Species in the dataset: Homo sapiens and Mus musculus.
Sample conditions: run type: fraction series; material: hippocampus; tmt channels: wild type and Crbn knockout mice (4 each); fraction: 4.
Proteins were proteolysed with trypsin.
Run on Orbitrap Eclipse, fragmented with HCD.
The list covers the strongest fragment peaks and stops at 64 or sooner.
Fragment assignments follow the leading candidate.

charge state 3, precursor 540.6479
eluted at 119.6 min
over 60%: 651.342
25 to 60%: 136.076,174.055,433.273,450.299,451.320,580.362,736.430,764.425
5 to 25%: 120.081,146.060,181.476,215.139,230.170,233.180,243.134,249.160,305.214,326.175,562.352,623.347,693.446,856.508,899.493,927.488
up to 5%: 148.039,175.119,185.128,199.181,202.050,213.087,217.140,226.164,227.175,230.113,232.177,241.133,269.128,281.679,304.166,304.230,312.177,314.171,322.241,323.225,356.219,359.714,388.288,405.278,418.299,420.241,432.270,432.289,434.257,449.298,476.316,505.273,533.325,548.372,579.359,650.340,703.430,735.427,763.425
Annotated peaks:
451.320  y1 +K[+304.2071]
226.164  y1++
580.362  y2 +E
693.446  y3 +L
856.508  y4 +Y
433.273  b1 +[+304.2071]-Q
651.342  b2 +W[+31.9898]
764.425  b3 +L
927.488  b4 +Y
562.352  y2-H2O
281.679  y2-H2O++
420.241  y4-NH3++
405.278  a1
623.347  a2
736.430  a3
899.493  a4
215.139  internal LE-CO
243.134  internal LE
136.076  Y immonium
305.214  intact tag
Best hit: [+304.2071]-QW[+31.9898]LYLEK[+304.2071]
Estimated confidence: good
PTMs: a TMTpro tag on the N-terminus, dioxidation on W2 and a TMTpro tag on K7; Monoisotopic mass: 1618.9216 Da; Precursor error: +0.2 ppm; Explained intensity: 66%; Bond coverage: 6 of 6; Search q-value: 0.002; Precursor neutral mass: 1618.922 Da